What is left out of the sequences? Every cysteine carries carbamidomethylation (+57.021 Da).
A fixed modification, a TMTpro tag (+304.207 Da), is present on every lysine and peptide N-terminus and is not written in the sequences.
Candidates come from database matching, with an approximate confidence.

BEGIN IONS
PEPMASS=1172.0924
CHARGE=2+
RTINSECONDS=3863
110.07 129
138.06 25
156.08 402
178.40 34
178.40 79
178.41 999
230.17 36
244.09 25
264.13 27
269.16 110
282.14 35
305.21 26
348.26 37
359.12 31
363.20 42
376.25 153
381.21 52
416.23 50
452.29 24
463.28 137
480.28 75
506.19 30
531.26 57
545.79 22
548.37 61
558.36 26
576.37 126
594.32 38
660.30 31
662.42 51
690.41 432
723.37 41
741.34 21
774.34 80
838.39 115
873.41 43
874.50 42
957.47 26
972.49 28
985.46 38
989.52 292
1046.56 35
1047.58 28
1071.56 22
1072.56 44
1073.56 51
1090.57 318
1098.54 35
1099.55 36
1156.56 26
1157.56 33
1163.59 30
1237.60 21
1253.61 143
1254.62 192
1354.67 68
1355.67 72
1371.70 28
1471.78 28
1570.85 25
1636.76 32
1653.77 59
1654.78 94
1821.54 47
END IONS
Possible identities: {"ASLNPSDTPPSVVNEDFLH": "99%"}
Mods: only the fixed ones; Molecular formula: C97[13C]7H160N24[15N]2O35; Calculated mass: 2342.1715 Da; Intensity explained: 67%; Backbone bonds with an ion: 16 of 18; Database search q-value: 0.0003; Measured neutral mass: 2342.170 Da; Peptide ends: one end was not made by the enzyme; Stretches of unproven order: P5-S6, P10-S11
Labelled peaks: 156.08 is y1 +H, 269.16 is y2 +L, 416.23 is y3 +F, 531.26 is y4 +D, 660.30 is y5 +E, 774.34 is y6 +N, 873.41 is y7 +V, 1156.56 is y10 +PSV, 1253.61 is y11 +P, 1354.67 is y12 +T, 1653.77 is y15 +PSD, 376.25 is b1 +A, 463.28 is b2 +S, 576.37 is b3 +L, 690.41 is b4 +N, 874.50 is b6 +PS, 989.52 is b7 +D, 1090.57 is b8 +T, 1371.70 is b11 +PPS, 1636.76 is y15-NH3, 558.36 is b3-H2O, 1072.56 is b8-H2O, 348.26 is a1, 548.37 is a3, 662.42 is a4, 244.09 is internal-NE, 264.13 is internal-PPS-H2O, 282.14 is internal-PPS, 359.12 is internal-NED, 381.21 is internal-PPSV, 480.28 is internal-PPSVV, 506.19 is internal-NEDF, 594.32 is internal-PPSVVN, 110.07 is immonium H, 305.21 is cleaved tag, 1073.56 is b8-H2O iso1, 1157.56 is y10 iso1, 1254.62 is y11 iso1, 1355.67 is y12 iso1, 1654.78 is y15 iso1

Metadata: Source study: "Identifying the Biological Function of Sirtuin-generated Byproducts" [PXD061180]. The biological material was derived from Homo sapiens. The sample: strain: HCT116; material: cell lysate; extract: soluble fraction after 48-58 °C heat gradient; multiplexed treatments: water control, O-acetyl-ADP-ribose, ADP-ribose, nicotinamide, NAD, AMP (1 mM each). Digestion: trypsin. Acquired on Orbitrap Fusion Lumos with HCD.